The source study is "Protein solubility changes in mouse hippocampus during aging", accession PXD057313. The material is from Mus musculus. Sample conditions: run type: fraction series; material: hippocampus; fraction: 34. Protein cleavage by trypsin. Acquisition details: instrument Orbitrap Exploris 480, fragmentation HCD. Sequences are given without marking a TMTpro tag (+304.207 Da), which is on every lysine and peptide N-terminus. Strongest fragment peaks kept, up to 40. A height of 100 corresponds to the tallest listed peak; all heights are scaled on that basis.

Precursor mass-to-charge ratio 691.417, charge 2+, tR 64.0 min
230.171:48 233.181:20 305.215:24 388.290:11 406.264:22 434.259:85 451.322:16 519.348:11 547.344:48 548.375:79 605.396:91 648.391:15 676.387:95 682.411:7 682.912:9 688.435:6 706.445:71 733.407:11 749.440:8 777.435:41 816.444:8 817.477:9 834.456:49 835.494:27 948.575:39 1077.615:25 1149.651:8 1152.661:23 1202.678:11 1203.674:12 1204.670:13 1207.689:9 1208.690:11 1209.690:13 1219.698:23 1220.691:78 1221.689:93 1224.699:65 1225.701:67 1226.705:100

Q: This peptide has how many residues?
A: Peptide length = 7 residues.

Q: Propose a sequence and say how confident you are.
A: ELETGPK [near certain, 99%]

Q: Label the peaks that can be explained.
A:
intact tag 305.215
a1 406.264
b1 434.259
y1 451.322
a2 519.348
b2 547.344
y2 548.375
y3 605.396
a3 648.391
b3 676.387
precursor-18^2 682.411
precursor-18^2 M+1 682.912
y4-18 688.435
y4 706.445
a4 749.440
b4 777.435
b5-18 816.444
y5-18 817.477
b5 834.456
y5 835.494
y6 948.575

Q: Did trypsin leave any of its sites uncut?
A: None.

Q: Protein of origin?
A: Src substrate cortactin (Cttn, Q60598), residues 73 to 79.

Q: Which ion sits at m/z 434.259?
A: m/z 434.259, ion b1, the first residue (E), charge 1+.

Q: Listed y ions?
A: y1, y2, y3, y4, y5 and y6.